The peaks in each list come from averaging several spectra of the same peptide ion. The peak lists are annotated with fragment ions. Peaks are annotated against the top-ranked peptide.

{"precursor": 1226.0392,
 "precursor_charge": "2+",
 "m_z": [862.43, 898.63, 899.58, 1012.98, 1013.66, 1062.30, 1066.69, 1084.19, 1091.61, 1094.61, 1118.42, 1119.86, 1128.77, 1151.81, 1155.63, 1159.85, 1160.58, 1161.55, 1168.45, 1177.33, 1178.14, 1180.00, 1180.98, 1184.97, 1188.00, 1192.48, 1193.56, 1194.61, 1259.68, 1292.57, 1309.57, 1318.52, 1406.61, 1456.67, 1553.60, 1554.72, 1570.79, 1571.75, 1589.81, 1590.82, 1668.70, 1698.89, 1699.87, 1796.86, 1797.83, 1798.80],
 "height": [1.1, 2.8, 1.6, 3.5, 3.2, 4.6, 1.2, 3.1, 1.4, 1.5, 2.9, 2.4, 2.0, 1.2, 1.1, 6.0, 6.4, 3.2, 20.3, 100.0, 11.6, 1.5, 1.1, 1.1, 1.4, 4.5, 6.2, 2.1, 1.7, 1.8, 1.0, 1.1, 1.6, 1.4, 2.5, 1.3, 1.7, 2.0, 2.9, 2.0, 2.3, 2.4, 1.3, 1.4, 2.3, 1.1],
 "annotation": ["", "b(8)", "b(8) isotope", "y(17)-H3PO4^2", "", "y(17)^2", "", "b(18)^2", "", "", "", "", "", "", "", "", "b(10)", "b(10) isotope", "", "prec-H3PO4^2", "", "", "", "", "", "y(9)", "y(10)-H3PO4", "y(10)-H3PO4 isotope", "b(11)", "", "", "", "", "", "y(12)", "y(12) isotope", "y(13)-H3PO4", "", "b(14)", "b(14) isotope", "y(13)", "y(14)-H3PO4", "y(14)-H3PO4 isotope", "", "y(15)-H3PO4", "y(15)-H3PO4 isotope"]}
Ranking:
1. NVDNIVKDFDVTNDEEYRS(+79.97)V (probable)
2. NVDNIVKDFDVT(+79.97)NDEEYRSV (outside chance)
PTMs: phosphorylation on S19 | Elemental formula: C101H156N27O42P | Intensity explained: 69% | Bond coverage: 7 of 19 | Residues the ladder does not order: N1-D3, N4-K7, F9-D10, T12-D14, E15-R18, S19-V20

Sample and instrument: Source organism: Plasmodium falciparum. MS/MS fragmentation: CID. The fragment scans are low resolution (about ±0.5 m/z).